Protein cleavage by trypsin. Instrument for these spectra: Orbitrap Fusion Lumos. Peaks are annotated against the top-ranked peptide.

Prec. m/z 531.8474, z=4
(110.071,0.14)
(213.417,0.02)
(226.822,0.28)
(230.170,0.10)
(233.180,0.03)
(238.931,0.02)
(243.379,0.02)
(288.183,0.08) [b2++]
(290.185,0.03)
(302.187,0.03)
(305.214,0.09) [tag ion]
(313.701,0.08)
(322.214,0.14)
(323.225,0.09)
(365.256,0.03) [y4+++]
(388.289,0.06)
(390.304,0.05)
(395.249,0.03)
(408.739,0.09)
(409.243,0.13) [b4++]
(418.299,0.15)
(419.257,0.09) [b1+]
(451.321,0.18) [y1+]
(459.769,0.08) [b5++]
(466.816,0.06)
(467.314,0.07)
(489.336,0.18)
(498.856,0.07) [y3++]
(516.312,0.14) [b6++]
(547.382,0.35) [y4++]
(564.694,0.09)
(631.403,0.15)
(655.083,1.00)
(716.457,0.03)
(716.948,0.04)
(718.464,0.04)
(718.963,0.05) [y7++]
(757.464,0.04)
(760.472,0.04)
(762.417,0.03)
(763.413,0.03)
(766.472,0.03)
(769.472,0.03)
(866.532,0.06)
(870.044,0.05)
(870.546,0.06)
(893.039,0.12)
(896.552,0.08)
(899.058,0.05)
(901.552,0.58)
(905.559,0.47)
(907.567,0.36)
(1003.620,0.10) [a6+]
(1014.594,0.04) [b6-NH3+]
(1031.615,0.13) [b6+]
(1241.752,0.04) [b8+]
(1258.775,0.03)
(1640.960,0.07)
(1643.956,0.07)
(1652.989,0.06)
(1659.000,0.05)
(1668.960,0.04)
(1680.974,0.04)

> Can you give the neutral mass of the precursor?
Applying (m/z − 1.00728) × 4 yields 2123.360 Da.

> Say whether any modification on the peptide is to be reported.
Yes, the following: a TMTpro tag on the N-terminus, a TMTpro tag on K9 and a TMTpro tag on K10.

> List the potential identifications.
[TMTpro]-NRLETLPLK[TMTpro]K[TMTpro] (0.99)

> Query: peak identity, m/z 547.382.
That's y4++ at m/z 547.382, in other words the last 4 residues (PLKK), charge 2+.